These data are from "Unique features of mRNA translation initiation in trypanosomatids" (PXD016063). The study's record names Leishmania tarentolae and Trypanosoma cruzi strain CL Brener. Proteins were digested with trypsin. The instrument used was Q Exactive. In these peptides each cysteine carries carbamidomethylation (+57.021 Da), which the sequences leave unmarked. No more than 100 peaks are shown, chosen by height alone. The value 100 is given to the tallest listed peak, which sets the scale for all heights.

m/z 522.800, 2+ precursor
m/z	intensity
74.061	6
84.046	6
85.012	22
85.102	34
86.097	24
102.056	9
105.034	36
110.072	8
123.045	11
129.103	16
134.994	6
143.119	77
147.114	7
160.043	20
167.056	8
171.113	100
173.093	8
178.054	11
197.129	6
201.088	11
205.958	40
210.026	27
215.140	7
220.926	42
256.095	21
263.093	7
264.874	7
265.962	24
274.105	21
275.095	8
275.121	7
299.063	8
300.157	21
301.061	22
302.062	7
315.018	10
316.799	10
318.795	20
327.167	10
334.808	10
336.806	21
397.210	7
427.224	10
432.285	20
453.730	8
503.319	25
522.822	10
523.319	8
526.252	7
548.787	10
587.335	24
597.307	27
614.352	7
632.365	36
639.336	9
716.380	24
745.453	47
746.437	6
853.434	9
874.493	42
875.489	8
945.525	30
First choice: VAELEATLAK (near certain)
Molecular formula: C46H81N11O16; Monoisotopic mass: 1043.5863 Da; Intensity explained: 41%; Cleavages seen: 7 of 9; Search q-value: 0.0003; Observed mass: 1043.585 Da; Residues whose order the peaks leave open: T7-A9
Labelled peaks: imm(T) 74.061, imm(E-H2O) 84.046, imm(L/I) 86.097, imm(E) 102.056, y1-H2O 129.103, a2 143.119, y1 147.114, b2 171.113, b3 300.157, y4 432.285, y5 503.319, y6-H2O 614.352, y6 632.365, y7 745.453, y8 874.493, y9 945.525
Likely also present: DGTVPTAAHEAPLMR (3+), giving b3 274.105, y5 587.335, y6 716.380, y7 853.434